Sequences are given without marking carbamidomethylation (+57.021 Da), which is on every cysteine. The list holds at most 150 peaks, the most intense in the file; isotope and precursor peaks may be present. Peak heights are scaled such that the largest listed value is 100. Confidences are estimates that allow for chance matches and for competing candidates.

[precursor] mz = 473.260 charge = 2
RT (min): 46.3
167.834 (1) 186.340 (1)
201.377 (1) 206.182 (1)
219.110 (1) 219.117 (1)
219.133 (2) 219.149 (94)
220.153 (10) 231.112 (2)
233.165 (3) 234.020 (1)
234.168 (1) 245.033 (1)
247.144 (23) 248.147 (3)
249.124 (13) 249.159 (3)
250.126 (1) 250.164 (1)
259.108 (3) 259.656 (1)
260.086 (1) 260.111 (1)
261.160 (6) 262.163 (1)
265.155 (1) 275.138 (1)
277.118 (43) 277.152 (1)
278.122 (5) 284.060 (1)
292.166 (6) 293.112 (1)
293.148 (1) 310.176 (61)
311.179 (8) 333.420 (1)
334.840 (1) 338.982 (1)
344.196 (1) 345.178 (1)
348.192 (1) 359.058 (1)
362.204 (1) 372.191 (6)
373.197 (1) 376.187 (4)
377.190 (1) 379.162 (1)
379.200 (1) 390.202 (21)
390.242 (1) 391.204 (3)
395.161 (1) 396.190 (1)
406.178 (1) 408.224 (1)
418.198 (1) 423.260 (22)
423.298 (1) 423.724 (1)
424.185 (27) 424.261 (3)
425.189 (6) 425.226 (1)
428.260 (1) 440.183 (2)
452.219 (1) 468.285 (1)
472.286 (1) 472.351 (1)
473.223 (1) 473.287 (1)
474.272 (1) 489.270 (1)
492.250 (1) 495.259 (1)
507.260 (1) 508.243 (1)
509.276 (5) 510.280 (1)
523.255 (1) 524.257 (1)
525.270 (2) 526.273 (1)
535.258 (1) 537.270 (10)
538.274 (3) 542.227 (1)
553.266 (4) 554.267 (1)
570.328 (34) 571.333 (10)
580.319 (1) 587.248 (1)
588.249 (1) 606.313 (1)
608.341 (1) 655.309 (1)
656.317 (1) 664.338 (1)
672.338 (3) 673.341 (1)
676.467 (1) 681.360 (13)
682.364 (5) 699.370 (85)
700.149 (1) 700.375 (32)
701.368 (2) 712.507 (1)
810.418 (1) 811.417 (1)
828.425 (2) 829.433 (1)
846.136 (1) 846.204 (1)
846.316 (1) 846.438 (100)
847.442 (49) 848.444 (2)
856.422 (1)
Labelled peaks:
- a2, 219.149
- a2 iso1, 220.153
- FL-CO internal, 233.165
- FL-CO internal iso1, 234.168
- b2, 247.144
- b2 iso1, 248.147
- FE-CO internal, 249.124
- FE-CO internal iso1, 250.126
- FE-H2O internal, 259.108
- FE-H2O internal iso1, 260.111
- FL internal, 261.160
- FL internal iso1, 262.163
- FE internal, 277.118
- y4-NH3++, 277.152
- FE internal iso1, 278.122
- y2-H2O, 292.166
- y2-NH3, 293.148
- y2, 310.176
- y2 iso1, 311.179
- a3, 348.192
- EFL-H2O internal, 372.191
- EFL-H2O internal iso1, 373.197
- b3, 376.187
- b3 iso1, 377.190
- EFL internal, 390.202
- EFL internal iso1, 391.204
- FEF-H2O internal, 406.178
- y3, 423.260
- y6++, 423.724
- FEF internal, 424.185
- FEF internal iso1, 425.189
- a4, 495.259
- b4, 523.255
- b4 iso1, 524.257
- FEFL internal, 537.270
- FEFL internal iso1, 538.274
- EFLY internal, 553.266
- EFLY internal iso1, 554.267
- y4, 570.328
- y4 iso1, 571.333
- y5-H2O, 681.360
- y5-H2O iso1, 682.364
- y5, 699.370
- y5 iso1, 700.375
- y6-H2O, 828.425
- y6-H2O iso1, 829.433
- y6, 846.438
- y6 iso1, 847.442
- y6 iso2, 848.444
Plausible peptides:
1. VFEFLYK (confident)
Mods: none
Chemical formula: C49H68N8O11
Calculated monoisotopic mass: 944.5008 Da
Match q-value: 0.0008
Protein match: AP-2 complex subunit mu (Ap2m1, P84092)
Specificity: one end was not made by the enzyme

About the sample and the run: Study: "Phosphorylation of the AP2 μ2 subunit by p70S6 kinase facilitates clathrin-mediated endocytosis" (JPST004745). The biological material was derived from Rattus rattus. Experimental condition: treatment: vehicle (DMSO). Protein digestion was performed with trypsin. For these measurements the instrument was LTQ Orbitrap Elite and fragmentation was done by HCD.